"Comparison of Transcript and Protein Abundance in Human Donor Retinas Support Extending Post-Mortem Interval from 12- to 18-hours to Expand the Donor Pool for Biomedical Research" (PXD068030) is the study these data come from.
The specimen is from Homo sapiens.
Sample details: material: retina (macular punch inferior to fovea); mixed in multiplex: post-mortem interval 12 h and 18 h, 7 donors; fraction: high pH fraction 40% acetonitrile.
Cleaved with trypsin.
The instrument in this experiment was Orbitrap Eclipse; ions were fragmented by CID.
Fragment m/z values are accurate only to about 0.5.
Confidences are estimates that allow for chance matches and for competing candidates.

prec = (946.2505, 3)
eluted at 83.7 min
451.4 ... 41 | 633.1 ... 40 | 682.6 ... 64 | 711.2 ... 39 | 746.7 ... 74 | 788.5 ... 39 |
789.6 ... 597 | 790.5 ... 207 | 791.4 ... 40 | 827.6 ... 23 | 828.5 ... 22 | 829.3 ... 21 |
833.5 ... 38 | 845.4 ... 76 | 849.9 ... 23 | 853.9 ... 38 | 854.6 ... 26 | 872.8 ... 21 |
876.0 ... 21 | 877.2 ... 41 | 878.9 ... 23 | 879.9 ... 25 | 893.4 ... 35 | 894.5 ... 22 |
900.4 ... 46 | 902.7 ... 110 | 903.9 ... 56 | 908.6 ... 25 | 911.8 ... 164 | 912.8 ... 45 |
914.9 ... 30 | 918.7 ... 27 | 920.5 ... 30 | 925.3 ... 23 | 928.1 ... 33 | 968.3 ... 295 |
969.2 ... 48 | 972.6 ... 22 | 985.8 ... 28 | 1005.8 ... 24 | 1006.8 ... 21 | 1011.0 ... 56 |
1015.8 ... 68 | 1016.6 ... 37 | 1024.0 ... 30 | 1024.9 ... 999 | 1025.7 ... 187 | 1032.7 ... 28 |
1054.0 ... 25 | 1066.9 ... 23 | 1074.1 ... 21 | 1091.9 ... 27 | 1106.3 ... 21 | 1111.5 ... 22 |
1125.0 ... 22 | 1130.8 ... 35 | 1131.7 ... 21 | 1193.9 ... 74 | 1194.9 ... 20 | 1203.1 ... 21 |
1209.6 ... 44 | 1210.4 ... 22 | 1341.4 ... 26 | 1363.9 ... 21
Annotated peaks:
y1 451.4
y4 789.6
y5 902.7
y6 1015.8
y7 1130.8
y14++ 893.4
y17++ 1209.6
b7 1363.9
b9++ 746.7
b12++ 911.8
b13++ 968.3
b14++ 1024.9
b17++ 1193.9
y4 isotope 790.5
y5 isotope 903.9
y6 isotope 1016.6
y7 isotope 1131.7
Leading candidate: [TMTpro]-DK[TMTpro]VTLVVGASQDIIPQLK[TMTpro]
How sure: very high, 99%
Mods: a TMTpro tag on the N-terminus, a TMTpro tag on K2 and a TMTpro tag on K18; Calculated monoisotopic mass: 2835.7255 Da; Mass error: +1.5 ppm; Matched intensity: 64%; Bond coverage: 9 of 17; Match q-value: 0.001; Protein match: Catechol O-methyltransferase (COMT, P21964); Position in protein: 160-177; Protein's organism: Homo sapiens